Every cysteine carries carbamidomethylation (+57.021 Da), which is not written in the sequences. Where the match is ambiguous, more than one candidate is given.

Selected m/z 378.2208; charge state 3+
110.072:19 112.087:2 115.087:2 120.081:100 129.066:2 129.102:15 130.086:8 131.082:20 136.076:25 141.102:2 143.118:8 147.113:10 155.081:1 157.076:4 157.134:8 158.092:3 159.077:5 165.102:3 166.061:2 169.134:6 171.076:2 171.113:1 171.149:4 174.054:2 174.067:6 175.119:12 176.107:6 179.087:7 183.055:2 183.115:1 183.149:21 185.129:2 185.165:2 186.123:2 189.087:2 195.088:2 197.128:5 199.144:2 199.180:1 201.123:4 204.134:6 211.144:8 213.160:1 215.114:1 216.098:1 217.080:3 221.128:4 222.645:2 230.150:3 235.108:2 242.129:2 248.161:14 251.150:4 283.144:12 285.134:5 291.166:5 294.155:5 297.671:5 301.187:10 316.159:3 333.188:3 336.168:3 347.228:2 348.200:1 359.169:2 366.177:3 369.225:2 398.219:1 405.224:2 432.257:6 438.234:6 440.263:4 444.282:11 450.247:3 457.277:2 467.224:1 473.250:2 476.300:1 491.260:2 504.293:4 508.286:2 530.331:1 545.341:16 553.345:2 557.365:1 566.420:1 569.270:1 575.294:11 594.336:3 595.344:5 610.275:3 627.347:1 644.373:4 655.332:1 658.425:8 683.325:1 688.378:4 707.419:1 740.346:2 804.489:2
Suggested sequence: SAGLPIHGVPGK
Est. probability: 0.99
Mods: none
Calculated monoisotopic mass: 1131.6400 Da
Explained intensity: 19%
Backbone bonds with an ion: 8 of 11
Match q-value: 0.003
Residues the ladder does not order: S1-A2, L4-P5, G8-V9
Matched peaks: a2 (131.082), imm H (110.072), y1-H2O (129.102), y1 (147.113), y3 (301.187), y1-NH3 (130.086), y2 (204.134), b2 (159.077), y6^2 (297.671), y6 (594.336), y2-H2O (186.123), y5 (457.277), y7 (707.419), b3 (216.098)

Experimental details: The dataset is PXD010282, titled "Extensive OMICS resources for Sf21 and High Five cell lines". The study covers Spodoptera frugiperda and Trichoplusia ni. Recorded for this sample: strain: Sf21; material: cells; extract: tryptic peptides, high pH reversed-phase prefractionated; method: MaxQuant Andromeda peak list, HCD FTMS. The proteins were cleaved with trypsin. The software merged each recognised isotope cluster into one peak at charge 1.